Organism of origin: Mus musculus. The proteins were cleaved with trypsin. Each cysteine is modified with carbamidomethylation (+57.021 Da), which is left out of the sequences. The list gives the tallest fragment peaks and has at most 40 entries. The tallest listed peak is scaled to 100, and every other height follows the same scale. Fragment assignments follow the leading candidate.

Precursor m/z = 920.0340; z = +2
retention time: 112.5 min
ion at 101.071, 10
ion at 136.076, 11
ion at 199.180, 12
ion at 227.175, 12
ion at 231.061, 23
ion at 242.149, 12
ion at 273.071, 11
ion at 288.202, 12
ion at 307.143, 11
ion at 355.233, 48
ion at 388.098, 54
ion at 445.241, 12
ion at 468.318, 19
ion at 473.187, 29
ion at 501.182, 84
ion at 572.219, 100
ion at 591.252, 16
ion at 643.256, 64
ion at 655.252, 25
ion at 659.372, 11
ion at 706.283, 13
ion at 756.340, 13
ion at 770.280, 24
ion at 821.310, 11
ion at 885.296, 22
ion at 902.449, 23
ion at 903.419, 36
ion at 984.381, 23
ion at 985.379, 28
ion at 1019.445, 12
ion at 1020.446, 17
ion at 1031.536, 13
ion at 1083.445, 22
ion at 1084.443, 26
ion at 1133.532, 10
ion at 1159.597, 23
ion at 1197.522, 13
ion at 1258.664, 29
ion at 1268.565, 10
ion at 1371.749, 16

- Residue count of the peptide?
  15 amino acid residues.

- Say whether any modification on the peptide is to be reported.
  No reportable modification.

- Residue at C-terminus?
  Residue: arginine (R).

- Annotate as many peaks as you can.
    288.202 y2 +IR
  659.372 y5 +LEE
  1031.536 y8 +EKD
  1159.597 y9 +Q
  1258.664 y10 +V
  1371.749 y11 +L
  227.175 b2 +II
  355.233 b3 +Q
  468.318 b4 +L
  199.180 a2
  101.071 Imm-Q

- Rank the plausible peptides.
  IIQLLVQEKDLEEIR
Match confidence: 99%

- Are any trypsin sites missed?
  The count is 1, after K9.

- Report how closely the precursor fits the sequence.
  Computed m/z 920.0329, giving +1.2 ppm error.

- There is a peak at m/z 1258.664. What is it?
  Peak at m/z 1258.664, assigned y10: the last 10 residues (VQEKDLEEIR), charge 1+.

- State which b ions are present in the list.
  b2, b3 and b4.